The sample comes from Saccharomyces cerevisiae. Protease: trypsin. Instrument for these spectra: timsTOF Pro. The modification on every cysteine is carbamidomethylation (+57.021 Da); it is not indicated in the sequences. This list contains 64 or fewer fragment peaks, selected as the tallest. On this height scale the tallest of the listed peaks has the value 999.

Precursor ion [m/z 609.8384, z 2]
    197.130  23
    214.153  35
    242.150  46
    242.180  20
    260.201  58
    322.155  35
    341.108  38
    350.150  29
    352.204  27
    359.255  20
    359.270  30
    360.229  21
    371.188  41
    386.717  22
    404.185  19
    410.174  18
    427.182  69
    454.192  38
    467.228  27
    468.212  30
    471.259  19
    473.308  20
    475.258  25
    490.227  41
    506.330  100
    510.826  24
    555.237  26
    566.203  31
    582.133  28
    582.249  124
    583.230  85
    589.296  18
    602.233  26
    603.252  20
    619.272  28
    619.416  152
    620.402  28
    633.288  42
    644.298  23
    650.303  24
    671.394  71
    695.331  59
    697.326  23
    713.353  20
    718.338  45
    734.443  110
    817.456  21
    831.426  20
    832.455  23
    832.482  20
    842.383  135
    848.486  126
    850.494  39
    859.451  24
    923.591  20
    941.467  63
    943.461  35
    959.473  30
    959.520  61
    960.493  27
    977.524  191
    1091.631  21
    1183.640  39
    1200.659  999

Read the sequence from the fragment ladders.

A precursor at m/z 609.8384 with charge 2+ means a neutral mass of 1217.662 Da.

Stepping through the y ions from the C-terminus, beginning from water plus a proton (19.018):
y2 260.201: +241.183 = perhaps K + L/I (order unknown)
y3 359.270: +99.069 = V
y4 506.330: +147.060 = F
y5 619.416: +113.086 = L/I
y6 734.443: +115.027 = D
y7 848.486: +114.043 = N
y8 977.524: +129.038 = E
Difference between MH+ and the last y ion: 241.15 = perhaps L/I + Q (order unknown)

b series, N-terminal residue first, counted from a proton (1.007):
b2 242.150: +241.143 = perhaps L/I + Q (order unknown)
b3 371.188: +129.038 = E
b ion 713.353: +342.165 = perhaps R + W (order unknown)
b ion 959.473: +246.120 = perhaps F + V, or M(+15.99) + V (order unknown)
Step from the last b ion to MH+ less water: 241.19 = perhaps K + L/I (order unknown)

Putting the steps together: {241.143}ENDLFV{241.183}. This is not a full sequence. Leu and Ile weigh the same, so both are written L.

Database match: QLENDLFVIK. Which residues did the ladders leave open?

QL weighs 241.143, for the gap of 241.143.
IK weighs 241.179, for the gap of 241.183.
The peptide's calculated mass is 1217.666 Da.

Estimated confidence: near certain, 99%
Annotated peaks:
a2 214.15
b2 242.15
y2 260.20
y3 359.27
internal LFV 360.23
b3 371.19
b4-H2O 467.23
b4-NH3 468.21
internal LFVI 473.31
internal DLFV 475.26
internal NDLF 490.23
y4 506.33
b5-H2O 582.25
b5-NH3 583.23
y5 619.42
b6-H2O 695.33
b6 713.35
y6 734.44
y7 848.49
b8-H2O 941.47
b8 959.47
y8-H2O 959.52
y8-NH3 960.49
y8 977.52